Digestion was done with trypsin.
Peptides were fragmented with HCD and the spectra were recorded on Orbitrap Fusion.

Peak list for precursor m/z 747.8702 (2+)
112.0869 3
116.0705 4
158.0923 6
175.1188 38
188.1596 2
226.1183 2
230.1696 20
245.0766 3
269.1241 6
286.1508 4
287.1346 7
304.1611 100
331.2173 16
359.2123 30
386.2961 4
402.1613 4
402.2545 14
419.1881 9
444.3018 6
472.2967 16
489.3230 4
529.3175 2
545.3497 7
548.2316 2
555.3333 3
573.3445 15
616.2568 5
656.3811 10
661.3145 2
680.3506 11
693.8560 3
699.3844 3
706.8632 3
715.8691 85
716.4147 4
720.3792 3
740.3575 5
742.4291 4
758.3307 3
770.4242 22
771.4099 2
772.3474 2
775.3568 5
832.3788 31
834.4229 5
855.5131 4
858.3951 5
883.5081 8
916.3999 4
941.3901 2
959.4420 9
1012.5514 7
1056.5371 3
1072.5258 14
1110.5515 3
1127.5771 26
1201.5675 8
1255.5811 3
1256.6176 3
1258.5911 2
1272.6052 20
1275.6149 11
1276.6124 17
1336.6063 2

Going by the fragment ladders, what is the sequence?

Neutral precursor mass: 1493.726 Da, from m/z 747.8702 at charge 2+.

Here is the y series, read from the C-terminus and starting from water plus a proton (19.018):
y1 175.1188: +156.1010 = R
y2 304.1611: +129.0423 = E
y3 419.1881: +115.0270 = D
y4 548.2316: +129.0435 = E
y5 661.3145: +113.0829 = L/I
y6 775.3568: +114.0423 = N
End of the y ladder to MH+: 719.38 = a gap of unknown composition

Starting from a proton (1.007), the b series reads from the N-terminus:
b1 359.2123: +358.2050 = E with the terminal +229.16
b2 472.2967: +113.0844 = L/I
b3 573.3445: +101.0478 = T
b4 720.3792: +147.0347 = M(+15.99)
b5 834.4229: +114.0437 = N

Match = [TMT6plex]-ELTM[Oxidation]NIEDER, mass (calc.) = 1493.723 Da. Note that the steps do not separate L from I.

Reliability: 99%
Fragment annotation: imm(R-NH3) at 112.0869, y1-NH3+ at 158.0923, y1+ at 175.1188, cleaved tag at 230.1696, int. ED at 245.0766, y2-H2O+ at 286.1508, y2-NH3+ at 287.1346, y2+ at 304.1611, a1+ at 331.2173, b1+ at 359.2123, y3-NH3+ at 402.1613, y3+ at 419.1881, a2+ at 444.3018, b2+ at 472.2967, a3+ at 545.3497, y4+ at 548.2316, b3-H2O+ at 555.3333, b3+ at 573.3445, b4-CH4SO+ at 656.3811, y5+ at 661.3145, precursor-CH4SO++ at 715.8691, b4+ at 720.3792, y6-NH3+ at 758.3307, b5-CH4SO+ at 770.4242, y6+ at 775.3568, b5+ at 834.4229, y7-CH4SO+ at 858.3951, b6-CH4SO+ at 883.5081, y8-CH4SO+ at 959.4420, b7-CH4SO+ at 1012.5514, y9-CH4SO+ at 1072.5258, b8-CH4SO+ at 1127.5771, b9-CH4SO+ at 1256.6176